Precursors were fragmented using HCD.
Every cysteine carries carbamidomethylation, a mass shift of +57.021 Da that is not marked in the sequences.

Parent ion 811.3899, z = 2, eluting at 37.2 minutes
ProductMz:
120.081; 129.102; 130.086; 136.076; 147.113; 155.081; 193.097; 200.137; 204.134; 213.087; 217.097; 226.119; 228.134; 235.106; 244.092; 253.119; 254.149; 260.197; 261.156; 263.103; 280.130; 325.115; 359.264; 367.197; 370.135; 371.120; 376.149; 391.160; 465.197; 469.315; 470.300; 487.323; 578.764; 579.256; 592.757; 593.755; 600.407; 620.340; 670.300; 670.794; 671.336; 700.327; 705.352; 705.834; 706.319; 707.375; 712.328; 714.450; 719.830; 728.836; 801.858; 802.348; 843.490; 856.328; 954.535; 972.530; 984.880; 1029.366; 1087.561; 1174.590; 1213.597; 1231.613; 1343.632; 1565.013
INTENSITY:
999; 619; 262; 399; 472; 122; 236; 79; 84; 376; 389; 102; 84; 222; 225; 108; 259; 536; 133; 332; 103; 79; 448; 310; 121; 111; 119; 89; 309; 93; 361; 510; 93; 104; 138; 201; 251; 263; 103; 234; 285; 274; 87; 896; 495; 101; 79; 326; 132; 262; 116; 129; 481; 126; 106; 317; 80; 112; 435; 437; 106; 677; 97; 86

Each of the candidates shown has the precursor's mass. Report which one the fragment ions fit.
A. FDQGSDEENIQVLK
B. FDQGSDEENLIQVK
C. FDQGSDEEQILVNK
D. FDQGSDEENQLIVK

FDQGSDEENIQVLK, labeled A.

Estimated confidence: 99%
Fragment matches:
- 120.08: immonium F
- 129.10: y1-H2O
- 130.09: y1-NH3
- 147.11: y1
- 200.14: int(NI-CO)
- 228.13: int(NI)
- 235.11: a2
- 244.09: int(DQ)
- 260.20: y2
- 263.10: b2
- 359.26: y3
- 391.16: b3
- 469.32: y4-H2O
- 470.30: y4-NH3
- 487.32: y4
- 600.41: y5
- 671.34: y12-H2O++
- 714.45: y6
- 843.49: y7
- 972.53: y8
- 1087.56: y9
- 1174.59: y10
- 1213.60: y11-H2O
- 1231.61: y11